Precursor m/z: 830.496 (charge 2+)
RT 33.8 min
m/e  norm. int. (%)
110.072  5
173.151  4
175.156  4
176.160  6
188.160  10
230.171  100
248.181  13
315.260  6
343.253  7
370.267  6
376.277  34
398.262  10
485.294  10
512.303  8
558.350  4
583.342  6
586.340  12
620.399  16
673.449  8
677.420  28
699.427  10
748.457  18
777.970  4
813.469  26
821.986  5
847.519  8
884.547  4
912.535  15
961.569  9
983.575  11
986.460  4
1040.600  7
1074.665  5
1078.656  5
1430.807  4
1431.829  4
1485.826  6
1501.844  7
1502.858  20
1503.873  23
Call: [+229.1629]-PASTLNVAGPFK[+229.1629] (confident)
PTMs: a TMT 6/10/11-plex tag on the N-terminus and a TMT 6/10/11-plex tag on K12
Chemical formula: C71[13C]8H128N16[15N]2O20
Explained intensity: 69%
Bonds covered: 9 of 11
Observed mass: 1658.977 Da
Peak labels:
230.171 → tag ion
376.277 → y1
677.420 → y4
813.469 → b6
748.457 → y5
620.399 → y3
912.535 → b7
586.340 → b4
983.575 → b8
398.262 → b2
485.294 → b3
699.427 → b5
961.569 → y7
847.519 → y6
1040.600 → b9
370.267 → a2
821.986 → p-NH3++
1074.665 → y8
884.547 → a7
558.350 → a4

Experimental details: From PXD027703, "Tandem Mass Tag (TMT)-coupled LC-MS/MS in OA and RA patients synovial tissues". The sample analysed here came from Homo sapiens. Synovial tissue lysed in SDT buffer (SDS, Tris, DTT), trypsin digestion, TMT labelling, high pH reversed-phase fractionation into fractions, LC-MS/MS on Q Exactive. Sample details: run type: fraction series; material: synovial tissue; mixed groups: rheumatoid arthritis pools and osteoarthritis pools; extract: high pH reversed-phase peptide fraction. Proteolysis was carried out with trypsin. The fragmentation method was HCD, and the measurements were made on Q Exactive.